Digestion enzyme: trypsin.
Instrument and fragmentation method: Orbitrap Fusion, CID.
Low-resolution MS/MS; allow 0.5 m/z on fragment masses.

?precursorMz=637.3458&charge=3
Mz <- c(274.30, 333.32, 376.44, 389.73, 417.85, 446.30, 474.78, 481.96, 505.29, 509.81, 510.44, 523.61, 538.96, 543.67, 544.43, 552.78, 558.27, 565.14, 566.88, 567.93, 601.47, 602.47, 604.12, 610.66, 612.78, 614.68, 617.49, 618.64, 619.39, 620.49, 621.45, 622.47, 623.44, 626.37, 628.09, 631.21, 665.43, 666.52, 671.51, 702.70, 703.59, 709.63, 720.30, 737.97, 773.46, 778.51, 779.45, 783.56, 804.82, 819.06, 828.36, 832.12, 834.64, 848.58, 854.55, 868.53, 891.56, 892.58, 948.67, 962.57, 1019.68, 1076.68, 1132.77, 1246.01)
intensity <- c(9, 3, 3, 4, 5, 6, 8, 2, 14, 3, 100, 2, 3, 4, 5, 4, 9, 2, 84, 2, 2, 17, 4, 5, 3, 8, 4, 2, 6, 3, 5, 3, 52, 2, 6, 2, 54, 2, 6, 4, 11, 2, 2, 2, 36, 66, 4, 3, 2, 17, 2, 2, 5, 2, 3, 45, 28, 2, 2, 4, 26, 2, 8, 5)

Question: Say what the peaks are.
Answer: 274.30 is y2 | 505.29 is y4 | 665.43 is y5 | 333.32 is y5²⁺ | 778.51 is y6 | 891.56 is y7 | 446.30 is y7²⁺ | 962.57 is y8 | 1076.68 is y9 | 538.96 is y9²⁺ | 671.51 is b5 | 834.64 is b6 | 948.67 is b7 | 1019.68 is b8 | 510.44 is b8²⁺ | 1132.77 is b9 | 566.88 is b9²⁺ | 623.44 is b10²⁺ | 703.59 is b11²⁺ | 783.56 is b12²⁺ | 819.06 is b13²⁺ | 868.53 is b14²⁺ | 666.52 is y5+i | 779.45 is y6+i | 892.58 is y7+i

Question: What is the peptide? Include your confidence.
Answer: [+229.1629]-SIIAGYNAILC[+57.0215]C[+57.0215]AVR [0.99]

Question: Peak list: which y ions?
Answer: y2, y4, y5, y6, y7, y8 and y9.

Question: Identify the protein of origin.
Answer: Myosin-binding protein C, cardiac-type (Mybpc3, O70468), residues 1187 to 1201.

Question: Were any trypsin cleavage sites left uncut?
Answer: No site was missed.